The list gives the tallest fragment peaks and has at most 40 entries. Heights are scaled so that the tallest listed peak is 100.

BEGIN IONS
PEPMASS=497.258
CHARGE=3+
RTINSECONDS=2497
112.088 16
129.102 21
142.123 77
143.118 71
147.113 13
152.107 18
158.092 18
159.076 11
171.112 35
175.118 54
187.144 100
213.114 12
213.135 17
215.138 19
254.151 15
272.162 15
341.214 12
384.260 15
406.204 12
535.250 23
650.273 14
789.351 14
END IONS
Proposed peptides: {"ITGIADIRDESSGR": "90%"}
Mods: none
Backbone bonds with an ion: 6 of 13
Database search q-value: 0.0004
Precursor neutral mass: 1488.752 Da
Order not shown by the fragments: I1-T2, I4-R8, S11-G13
Fragment assignments:
112.088	imm(R-NH3)
143.118	internal GI-CO
158.092	y1-NH3
159.076	internal TG
171.112	internal GI
175.118	y1
187.144	a2
215.138	b2
254.151	b3-H2O
272.162	b3
406.204	y4
535.250	y5
650.273	y6
789.351	y7-NH3

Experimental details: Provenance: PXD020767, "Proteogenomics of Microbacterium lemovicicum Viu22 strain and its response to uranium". Organism: Microbacterium sp. LEw-1055. Shotgun proteomics of the bacterium Microbacterium lemovicicum Viu22 exposed to 10 µM uranyl nitrate versus an untreated control, sampled at 30 min, 4 h and 24 h. Proteins were identified against a database derived from the strain's complete genome. Conditions of this sample: strain: Viu22. Digestion of the proteins employed trypsin. Instrument for these spectra: Q Exactive HF.